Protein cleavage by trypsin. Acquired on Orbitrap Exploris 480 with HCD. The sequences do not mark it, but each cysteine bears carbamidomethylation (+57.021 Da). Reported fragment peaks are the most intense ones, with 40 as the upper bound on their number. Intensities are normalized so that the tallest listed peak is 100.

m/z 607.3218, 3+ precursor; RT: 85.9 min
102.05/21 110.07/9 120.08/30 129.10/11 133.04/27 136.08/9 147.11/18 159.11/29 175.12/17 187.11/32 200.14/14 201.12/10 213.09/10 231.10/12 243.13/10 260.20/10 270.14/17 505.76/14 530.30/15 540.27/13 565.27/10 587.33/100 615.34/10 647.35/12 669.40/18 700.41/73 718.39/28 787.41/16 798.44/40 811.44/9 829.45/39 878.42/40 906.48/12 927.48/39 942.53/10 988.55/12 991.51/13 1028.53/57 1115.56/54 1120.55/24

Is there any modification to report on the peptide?
No, none.

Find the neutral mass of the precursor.
It is 1818.944 Da, since (m/z − 1.00728) × 3 gives that value.

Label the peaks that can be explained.
587.33: y5; 700.41: y6; 878.42: b8; 829.45: y7; 718.39: b7; 133.04: C(cam) immonium; 1120.55: b10; 102.05: E immonium; 175.12: y1; 530.30: y4; 991.51: b9; 647.35: b6; 243.13: internal LE; 201.12: a2; 942.53: y8; 110.07: H immonium; 811.44: y7-H2O

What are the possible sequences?
LDHPIAACLELGNQLR
Confidence in the match: 0.99
Also possible: none
Apparently also in the isolation window: VSTEEYFVLK (2+), giving 147.11: y1; 187.11: b2; 260.20: y2; 669.40: y5; 798.44: y6; 927.48: y7; 1028.53: y8; 1115.56: y9